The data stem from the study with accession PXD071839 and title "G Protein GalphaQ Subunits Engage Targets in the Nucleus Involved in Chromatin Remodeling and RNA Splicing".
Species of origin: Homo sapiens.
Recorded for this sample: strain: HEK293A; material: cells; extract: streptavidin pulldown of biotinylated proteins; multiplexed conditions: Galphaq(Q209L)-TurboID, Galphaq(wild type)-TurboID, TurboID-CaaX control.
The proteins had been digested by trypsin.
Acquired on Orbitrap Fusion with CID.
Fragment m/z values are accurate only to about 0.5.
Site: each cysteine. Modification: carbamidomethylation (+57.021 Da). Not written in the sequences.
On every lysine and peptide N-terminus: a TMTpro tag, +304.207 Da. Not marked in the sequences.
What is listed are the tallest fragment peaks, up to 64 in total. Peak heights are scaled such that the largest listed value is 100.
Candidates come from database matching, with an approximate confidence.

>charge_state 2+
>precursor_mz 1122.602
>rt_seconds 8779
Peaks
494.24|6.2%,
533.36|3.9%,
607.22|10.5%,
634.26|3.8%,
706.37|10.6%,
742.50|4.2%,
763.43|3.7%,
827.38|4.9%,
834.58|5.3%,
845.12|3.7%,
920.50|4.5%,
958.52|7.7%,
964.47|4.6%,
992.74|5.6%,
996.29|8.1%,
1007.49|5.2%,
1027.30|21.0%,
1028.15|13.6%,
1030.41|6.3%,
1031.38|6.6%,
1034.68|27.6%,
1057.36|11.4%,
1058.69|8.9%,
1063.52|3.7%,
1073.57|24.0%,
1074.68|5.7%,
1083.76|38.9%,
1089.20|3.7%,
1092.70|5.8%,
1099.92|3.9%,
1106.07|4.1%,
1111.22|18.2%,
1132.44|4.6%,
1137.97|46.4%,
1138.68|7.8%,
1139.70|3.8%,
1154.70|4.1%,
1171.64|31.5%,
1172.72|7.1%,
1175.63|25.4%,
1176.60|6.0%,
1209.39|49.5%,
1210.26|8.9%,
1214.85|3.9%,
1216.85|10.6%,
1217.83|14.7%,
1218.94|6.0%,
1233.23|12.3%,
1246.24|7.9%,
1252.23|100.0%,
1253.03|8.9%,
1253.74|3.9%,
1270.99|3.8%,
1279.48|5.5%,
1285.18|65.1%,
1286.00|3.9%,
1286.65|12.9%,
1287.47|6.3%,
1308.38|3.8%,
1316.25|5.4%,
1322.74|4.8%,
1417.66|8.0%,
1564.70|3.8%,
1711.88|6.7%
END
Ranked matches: {"EVFFMN(+0.98)TQSIVQLVQR": 0.70}
What each peak is:
mz,ion
742.50,y6
1171.64,y10
1286.65,y11
1417.66,y12
1564.70,y13
533.36,b2
827.38,b4
958.52,b5
1073.57,b6
1154.70,y10-NH3
1074.68,b6 isotope
1172.72,y10 isotope
1287.47,y11 isotope